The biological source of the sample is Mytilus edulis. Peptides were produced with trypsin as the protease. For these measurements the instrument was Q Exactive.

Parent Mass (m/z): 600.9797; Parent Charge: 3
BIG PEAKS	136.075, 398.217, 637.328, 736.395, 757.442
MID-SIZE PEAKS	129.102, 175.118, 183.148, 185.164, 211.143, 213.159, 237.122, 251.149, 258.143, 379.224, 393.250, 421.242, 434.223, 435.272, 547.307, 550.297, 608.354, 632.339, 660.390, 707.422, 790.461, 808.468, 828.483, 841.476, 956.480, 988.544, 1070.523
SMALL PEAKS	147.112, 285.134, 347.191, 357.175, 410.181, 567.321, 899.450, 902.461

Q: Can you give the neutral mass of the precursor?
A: First m/z − 1.00728, then × 3: 1799.917 Da.

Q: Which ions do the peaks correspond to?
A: y5 637.33 | immonium Y 136.08 | y6 736.40 | y3 435.27 | y9 1070.52 | y4 550.30 | y8 956.48 | y1 175.12 | b5 632.34 | int(ENL) 357.18

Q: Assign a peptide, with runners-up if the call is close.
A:
* FKENLVNGYVSDFLR	confident
Probably mixed in: IHFPLVTYAPIISAEK, charge 3, m/z 600.34; its peaks: y1 147.11 | b2 251.15 | y3 347.19 | b3 398.22 | y4 434.22 | y5 547.31 | b5 608.35 | y6 660.39 | b6 707.42 | y7 757.44 | b7 808.47 | y8 828.48